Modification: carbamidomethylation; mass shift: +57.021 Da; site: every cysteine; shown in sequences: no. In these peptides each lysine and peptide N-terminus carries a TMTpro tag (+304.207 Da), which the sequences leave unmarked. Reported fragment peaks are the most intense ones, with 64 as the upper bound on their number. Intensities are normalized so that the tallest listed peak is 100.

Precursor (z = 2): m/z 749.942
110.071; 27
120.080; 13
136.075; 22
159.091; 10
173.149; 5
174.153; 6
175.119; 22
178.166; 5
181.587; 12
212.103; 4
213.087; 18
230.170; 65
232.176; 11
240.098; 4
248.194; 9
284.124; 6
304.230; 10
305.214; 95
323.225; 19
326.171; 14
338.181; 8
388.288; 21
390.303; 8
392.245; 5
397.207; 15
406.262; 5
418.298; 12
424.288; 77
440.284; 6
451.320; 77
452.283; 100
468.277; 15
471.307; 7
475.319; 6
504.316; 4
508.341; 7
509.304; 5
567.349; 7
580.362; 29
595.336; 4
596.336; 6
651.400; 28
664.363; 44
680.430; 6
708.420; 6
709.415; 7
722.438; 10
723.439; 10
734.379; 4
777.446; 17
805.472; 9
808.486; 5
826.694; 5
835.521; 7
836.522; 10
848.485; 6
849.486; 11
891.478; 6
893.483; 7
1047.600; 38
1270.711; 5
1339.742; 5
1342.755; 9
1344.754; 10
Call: FPDLAAEK
Confidence: 99%
Chemical formula: C57[13C]14H113N11[15N]4O19
Share of listed intensity explained: 55%
Bond coverage: 6 of 7
Protein match: Coiled-coil domain-containing protein 25 (Ccdc25, Q78PG9)
Position in protein: 141-148
Neutral mass: 1497.869 Da
Ions assigned:
m/z 120.080: Imm-F
m/z 213.087: internal PD
m/z 305.214: cleaved tag
m/z 326.171: internal PDL
m/z 397.207: internal PDLA
m/z 424.288: a1
m/z 451.320: y1
m/z 452.283: b1
m/z 580.362: y2
m/z 651.400: y3
m/z 664.363: b3
m/z 722.438: y4
m/z 777.446: b4
m/z 835.521: y5
m/z 848.485: b5
m/z 1047.600: y7

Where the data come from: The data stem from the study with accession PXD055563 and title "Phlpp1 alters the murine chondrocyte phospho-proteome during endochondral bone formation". Material from Mus musculus was analysed. Peptides were produced with trypsin as the protease. Instrument = Orbitrap Fusion Lumos.